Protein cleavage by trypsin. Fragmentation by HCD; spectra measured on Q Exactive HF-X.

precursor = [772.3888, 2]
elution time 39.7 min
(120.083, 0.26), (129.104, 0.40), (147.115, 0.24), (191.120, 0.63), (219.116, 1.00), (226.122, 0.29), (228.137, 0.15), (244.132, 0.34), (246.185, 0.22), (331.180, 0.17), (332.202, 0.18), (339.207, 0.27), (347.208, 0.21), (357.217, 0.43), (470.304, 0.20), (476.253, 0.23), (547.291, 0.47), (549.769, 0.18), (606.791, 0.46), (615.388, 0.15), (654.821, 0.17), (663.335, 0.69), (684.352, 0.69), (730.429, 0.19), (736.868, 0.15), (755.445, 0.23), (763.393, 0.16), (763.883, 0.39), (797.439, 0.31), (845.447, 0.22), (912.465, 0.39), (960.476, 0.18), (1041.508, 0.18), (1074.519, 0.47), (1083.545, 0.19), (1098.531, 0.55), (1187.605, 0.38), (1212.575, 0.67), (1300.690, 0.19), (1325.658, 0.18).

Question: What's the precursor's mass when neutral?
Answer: Taking the proton mass 1.00728 off the m/z and then multiplying by 2 gives 1542.763 Da.

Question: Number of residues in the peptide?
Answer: Its length is 14 residues.

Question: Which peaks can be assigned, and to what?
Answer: 347.208 = y3 | 476.253 = y4 | 547.291 = y5 | 684.352 = y6 | 797.439 = y7 | 912.465 = y8 | 1041.508 = y9 | 1098.531 = y10 | 549.769 = y10^2+ | 1212.575 = y11 | 606.791 = y11^2+ | 1325.658 = y12 | 663.335 = y12^2+ | 736.868 = y13^2+ | 219.116 = b2 | 332.202 = b3 | 654.821 = y12-NH3^2+ | 191.120 = a2 | 763.883 = parent-NH3^2+ | 228.137 = int. LN | 120.083 = imm. F

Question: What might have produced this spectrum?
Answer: AFLNGEDIHAETAR
ID confidence: high